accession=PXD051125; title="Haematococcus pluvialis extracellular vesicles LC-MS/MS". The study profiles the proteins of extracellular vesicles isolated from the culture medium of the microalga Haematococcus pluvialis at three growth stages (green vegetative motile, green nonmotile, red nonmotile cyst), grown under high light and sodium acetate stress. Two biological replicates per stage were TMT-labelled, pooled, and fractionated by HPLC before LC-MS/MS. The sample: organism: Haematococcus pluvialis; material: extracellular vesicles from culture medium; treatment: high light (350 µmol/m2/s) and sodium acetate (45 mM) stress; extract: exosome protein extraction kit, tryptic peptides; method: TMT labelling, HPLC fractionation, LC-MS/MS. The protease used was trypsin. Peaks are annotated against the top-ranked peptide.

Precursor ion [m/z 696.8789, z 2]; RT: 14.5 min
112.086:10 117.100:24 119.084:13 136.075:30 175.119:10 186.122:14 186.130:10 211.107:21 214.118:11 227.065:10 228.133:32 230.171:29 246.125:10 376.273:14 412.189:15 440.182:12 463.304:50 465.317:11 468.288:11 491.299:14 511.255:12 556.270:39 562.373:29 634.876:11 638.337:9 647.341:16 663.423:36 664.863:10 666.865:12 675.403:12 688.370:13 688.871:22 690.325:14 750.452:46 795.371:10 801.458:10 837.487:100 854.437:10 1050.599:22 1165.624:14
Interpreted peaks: y1 +K(+229.16) 376.273 | y2 +S 463.304 | y3 +V 562.373 | y4 +T 663.423 | y5 +S 750.452 | y6 +S 837.487 | y8 +NV 1050.599 | y9 +D 1165.624 | y10++ +Q 647.341 | b2 +VQ 228.133 | b5 +DNV 556.270 | y10-H2O++ 638.337 | b2-NH3 211.107 | b4-NH3 440.182 | p-NH3++ 688.370 | int(NV-CO) 186.122 | int(NV) 214.118 | whole tag 230.171 | p-NH3++ isotope 688.871
Proposed peptide: VQDNVSSTVSK(+229.16)
Assignment confidence: confident, 99%
Mods: a TMT 6/10/11-plex tag on K11 | Chemical formula: C55[13C]4H102N15[15N]O22 | Theoretical neutral mass: 1391.7459 Da | Intensity explained: 66% | Residues the ladder does not order: N4-V5